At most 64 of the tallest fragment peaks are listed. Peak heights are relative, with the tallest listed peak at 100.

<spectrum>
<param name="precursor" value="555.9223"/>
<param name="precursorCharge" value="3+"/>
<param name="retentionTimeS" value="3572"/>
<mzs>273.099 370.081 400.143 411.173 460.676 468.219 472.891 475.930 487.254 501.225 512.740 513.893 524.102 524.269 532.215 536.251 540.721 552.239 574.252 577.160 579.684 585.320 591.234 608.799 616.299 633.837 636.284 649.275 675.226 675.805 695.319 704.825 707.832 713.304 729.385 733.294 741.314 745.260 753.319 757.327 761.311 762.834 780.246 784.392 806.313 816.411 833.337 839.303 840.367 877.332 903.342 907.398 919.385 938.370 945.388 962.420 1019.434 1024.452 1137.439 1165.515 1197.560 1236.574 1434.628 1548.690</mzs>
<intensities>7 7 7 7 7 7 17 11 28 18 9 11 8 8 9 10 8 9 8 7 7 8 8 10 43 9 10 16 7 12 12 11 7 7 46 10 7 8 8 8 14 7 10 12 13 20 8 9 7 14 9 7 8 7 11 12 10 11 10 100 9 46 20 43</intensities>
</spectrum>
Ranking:
- VDTNAPDLSLEGPEGK plus an aluminium ion in place of three protons (+23.958 Da), site not determined: weak, 40%
Measured neutral mass: 1664.745 Da
Assignments: 487.254 = y5, 616.299 = y6, 729.385 = y7, 816.411 = y8, 1165.515 = y11, 1236.574 = y12, 675.805 = y13(2+), 501.225 = b5, 1434.628 = y14-17, 1548.690 = y15-18, 833.337 = b8-17, 919.385 = b9-18

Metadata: The sample was taken from Homo sapiens. Recorded for this sample: material: esophageal biopsy. Digestion protease: trypsin. The spectra were recorded on timsTOF Pro 2.